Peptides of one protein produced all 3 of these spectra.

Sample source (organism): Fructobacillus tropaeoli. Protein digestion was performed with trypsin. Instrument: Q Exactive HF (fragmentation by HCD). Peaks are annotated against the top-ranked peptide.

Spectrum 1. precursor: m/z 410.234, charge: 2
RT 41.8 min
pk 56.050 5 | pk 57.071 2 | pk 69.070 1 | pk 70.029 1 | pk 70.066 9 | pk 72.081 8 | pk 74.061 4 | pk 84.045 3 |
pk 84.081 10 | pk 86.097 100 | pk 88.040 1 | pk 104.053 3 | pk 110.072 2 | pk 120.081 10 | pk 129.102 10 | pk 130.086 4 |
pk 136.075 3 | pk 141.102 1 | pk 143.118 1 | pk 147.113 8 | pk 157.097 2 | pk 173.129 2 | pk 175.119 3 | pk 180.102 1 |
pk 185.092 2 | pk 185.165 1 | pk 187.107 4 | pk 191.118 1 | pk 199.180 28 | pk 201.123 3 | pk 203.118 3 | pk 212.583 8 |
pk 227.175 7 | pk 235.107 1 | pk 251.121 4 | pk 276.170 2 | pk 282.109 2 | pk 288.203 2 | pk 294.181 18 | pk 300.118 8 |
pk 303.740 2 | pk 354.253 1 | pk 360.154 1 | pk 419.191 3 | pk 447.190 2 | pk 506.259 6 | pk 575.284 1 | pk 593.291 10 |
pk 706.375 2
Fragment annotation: y1 at 147.113 | y2 at 294.181 | y4 at 506.259 | y5 at 593.291 | y6 at 706.375 | b2 at 227.175 | y1-H2O at 129.102 | y1-NH3 at 130.086 | y2-H2O at 276.170 | y5-H2O at 575.284 | a2 at 199.180 | int. SP-CO at 157.097 | int. LS-CO at 173.129 | int. SP at 185.092 | int. LS at 201.123 | int. SPD-H2O at 282.109 | int. SPD at 300.118 | int. PDF at 360.154 | imm P at 70.066 | imm K-NH3 at 84.081 | imm L/I at 86.097 | imm D at 88.040 | imm F at 120.081
Peptide: LLSPDFK
Assignment confidence: very high, 98%
Other candidates: none

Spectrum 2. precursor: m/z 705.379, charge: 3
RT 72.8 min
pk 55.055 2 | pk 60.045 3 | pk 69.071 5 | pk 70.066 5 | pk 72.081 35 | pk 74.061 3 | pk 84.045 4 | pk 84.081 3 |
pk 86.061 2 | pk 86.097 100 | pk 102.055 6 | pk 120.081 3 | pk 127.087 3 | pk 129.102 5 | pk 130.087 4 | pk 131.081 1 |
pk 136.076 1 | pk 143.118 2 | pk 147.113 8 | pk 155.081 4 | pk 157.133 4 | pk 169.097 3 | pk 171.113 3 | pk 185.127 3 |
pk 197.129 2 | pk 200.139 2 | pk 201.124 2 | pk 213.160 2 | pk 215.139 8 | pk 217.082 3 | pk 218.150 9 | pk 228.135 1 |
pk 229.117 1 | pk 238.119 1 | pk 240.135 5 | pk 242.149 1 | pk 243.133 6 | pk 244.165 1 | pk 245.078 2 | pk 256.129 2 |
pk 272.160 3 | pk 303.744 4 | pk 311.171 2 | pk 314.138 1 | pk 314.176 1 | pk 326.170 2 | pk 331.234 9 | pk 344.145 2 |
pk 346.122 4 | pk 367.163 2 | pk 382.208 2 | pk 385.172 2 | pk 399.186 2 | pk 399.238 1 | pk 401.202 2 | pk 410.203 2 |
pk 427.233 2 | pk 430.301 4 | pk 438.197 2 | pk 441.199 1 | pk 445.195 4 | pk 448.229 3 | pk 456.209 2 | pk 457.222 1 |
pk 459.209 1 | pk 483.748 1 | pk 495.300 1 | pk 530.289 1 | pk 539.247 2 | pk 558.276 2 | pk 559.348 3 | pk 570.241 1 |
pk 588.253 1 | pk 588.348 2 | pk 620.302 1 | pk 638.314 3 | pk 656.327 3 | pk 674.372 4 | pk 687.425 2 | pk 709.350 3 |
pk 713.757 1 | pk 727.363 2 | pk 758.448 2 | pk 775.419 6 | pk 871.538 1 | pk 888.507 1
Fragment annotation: y1 at 147.113 | y1++ at 74.061 | y2 at 218.150 | y3 at 331.234 | y4 at 430.301 | y5 at 559.348 | y6 at 674.372 | y7 at 775.419 | y8 at 888.507 | b2 at 155.081 | b3 at 256.129 | b4 at 385.172 | b5 at 456.209 | b7 at 656.327 | b8 at 727.363 | y1-H2O at 129.102 | y1-NH3 at 130.087 | y2-H2O at 200.139 | y2-NH3 at 201.124 | b3-H2O at 238.119 | b4-H2O at 367.163 | b5-H2O at 438.197 | b6-H2O at 539.247 | b7-H2O at 638.314 | b8-H2O at 709.350 | a2 at 127.087 | a3 at 228.135 | int. VA-CO at 143.118 | int. AI-CO at 157.133 | int. VA at 171.113 | int. AI at 185.127 | int. IT-H2O at 197.129 | int. VL at 213.160 | int. IT at 215.139 | int. TD at 217.082 | int. EV at 229.117 | int. IE at 243.133 | int. DE at 245.078 | int. ATV at 272.160 | int. DEV at 344.145 | int. TDE at 346.122 | int. PTEA at 399.186 | int. EATV at 401.202 | int. TDEV at 445.195 | int. EITD at 459.209 | imm S at 60.045 | imm P at 70.066 | imm V at 72.081 | imm E-H2O at 84.045 | imm K-NH3 at 84.081 | imm L/I at 86.097 | imm E at 102.055
Peptide: GPTEATVAVSAIEITDEVLAK
Assignment confidence: very high, 99%
Other candidates: none

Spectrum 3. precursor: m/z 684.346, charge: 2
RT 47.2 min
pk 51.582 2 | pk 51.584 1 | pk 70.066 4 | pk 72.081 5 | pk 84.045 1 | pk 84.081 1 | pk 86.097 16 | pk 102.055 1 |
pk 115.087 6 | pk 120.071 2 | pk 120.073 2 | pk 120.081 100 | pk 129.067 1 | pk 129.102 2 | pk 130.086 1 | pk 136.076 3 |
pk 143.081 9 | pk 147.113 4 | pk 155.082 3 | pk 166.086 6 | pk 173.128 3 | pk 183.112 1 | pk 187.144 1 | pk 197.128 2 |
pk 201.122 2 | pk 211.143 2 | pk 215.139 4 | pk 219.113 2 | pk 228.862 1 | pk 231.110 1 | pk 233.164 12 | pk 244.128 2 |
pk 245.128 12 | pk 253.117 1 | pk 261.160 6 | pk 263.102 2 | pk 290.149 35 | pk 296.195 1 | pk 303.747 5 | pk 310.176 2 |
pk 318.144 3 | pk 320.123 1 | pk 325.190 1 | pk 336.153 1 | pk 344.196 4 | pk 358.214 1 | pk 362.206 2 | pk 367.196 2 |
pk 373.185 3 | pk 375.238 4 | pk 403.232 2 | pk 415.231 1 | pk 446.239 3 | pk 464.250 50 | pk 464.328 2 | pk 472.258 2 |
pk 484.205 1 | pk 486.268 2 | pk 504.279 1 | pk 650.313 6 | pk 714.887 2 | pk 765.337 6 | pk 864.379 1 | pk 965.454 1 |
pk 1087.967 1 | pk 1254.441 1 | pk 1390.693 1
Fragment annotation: y1 at 147.113 | y2 at 310.176 | y3 at 367.196 | y4 at 464.250 | y6 at 650.313 | y7 at 765.337 | y9 at 965.454 | b2 at 143.081 | b3 at 290.149 | b4 at 403.232 | b5 at 504.279 | y1-H2O at 129.102 | y1-NH3 at 130.086 | y4-H2O at 446.239 | b5-H2O at 486.268 | a2 at 115.087 | a4 at 375.238 | int. PG at 155.082 | int. TV-CO at 173.128 | int. TV-H2O at 183.112 | int. LT-CO at 187.144 | int. LT-H2O at 197.128 | int. TV at 201.122 | int. LT at 215.139 | int. AF at 219.113 | int. FL-CO at 233.164 | int. FL at 261.160 | int. PGY at 318.144 | int. FLT-H2O at 344.196 | int. FLT at 362.206 | imm P at 70.066 | imm V at 72.081 | imm K-NH3 at 84.081 | imm L/I at 86.097 | imm F at 120.081 | imm Y at 136.076
Peptide: AAFLTVDGQ[+0.9840]PGYK
Assignment confidence: very high, 98%
Other candidates: none

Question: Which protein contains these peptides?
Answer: D-alanine--D-alanyl carrier protein ligase (dltA, A0ABN9YRP7).

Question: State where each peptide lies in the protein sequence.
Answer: LLSPDFK (251-257), GPTEATVAVSAIEITDEVLAK (296-316), AAFLTVDGQPGYK (369-381).

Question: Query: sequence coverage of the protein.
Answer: 8% coverage, from 41 of 509 residues.